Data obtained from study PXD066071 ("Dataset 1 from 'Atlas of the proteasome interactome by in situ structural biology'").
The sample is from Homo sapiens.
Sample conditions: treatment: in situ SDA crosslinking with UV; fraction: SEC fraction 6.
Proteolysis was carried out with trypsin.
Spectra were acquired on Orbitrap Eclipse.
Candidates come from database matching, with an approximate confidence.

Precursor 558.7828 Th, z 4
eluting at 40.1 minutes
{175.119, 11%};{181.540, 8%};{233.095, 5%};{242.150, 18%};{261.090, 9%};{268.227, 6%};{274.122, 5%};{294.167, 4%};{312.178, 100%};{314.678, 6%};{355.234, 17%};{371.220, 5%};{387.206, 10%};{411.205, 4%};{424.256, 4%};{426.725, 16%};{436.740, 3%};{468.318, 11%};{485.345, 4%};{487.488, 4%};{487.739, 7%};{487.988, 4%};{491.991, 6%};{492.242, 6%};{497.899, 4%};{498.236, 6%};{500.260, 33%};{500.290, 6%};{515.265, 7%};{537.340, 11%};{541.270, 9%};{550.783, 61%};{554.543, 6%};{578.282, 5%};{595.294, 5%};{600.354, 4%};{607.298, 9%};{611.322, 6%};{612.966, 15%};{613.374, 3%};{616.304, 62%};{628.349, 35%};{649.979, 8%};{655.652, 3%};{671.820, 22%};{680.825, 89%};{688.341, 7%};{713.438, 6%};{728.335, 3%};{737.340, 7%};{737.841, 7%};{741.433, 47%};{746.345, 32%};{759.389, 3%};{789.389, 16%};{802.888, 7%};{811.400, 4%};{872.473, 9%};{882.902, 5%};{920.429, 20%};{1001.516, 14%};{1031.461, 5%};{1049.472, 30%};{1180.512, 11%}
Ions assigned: 175.119 is y1 +R, 312.178 is y2 +H, 595.294 is y5 +PAN[Deamidated], 426.725 is y7²⁺ +TR, 500.260 is y8²⁺ +F, 550.783 is y9²⁺ +T, 616.304 is y10²⁺ +M, 411.205 is y10³⁺, 680.825 is y11²⁺ +E, 746.345 is y12²⁺ +M, 497.899 is y12³⁺, 802.888 is y13²⁺ +L, 882.902 is y14²⁺ +C[Carbamidomethyl], 242.150 is b2 +IQ, 355.234 is b3 +L, 468.318 is b4 +L, 628.349 is b5 +C[Carbamidomethyl], 741.433 is b6 +L, 872.473 is b7 +M, 1001.516 is b8 +E, 294.167 is y2-H2O, 607.298 is y10-H2O²⁺, 671.820 is y11-H2O²⁺, 737.340 is y12-H2O²⁺, 611.322 is b5-NH3, 600.354 is a5, 713.438 is a6, 233.095 is int MT, 261.090 is int ME, 274.122 is int LC[Carbamidomethyl], 387.206 is int LLC[Carbamidomethyl], 500.290 is int LLC[Carbamidomethyl]L, 515.265 is int QLLC[Carbamidomethyl], 498.236 is y12³⁺ 13C, 737.841 is y12-H2O²⁺ 13C
Peptide matches:
* IQLLC[Carbamidomethyl]LMEMTFTRPAN[Deamidated]HR: 0.98
Monoisotopic mass: 2231.1013 Da
Error: +0.3 ppm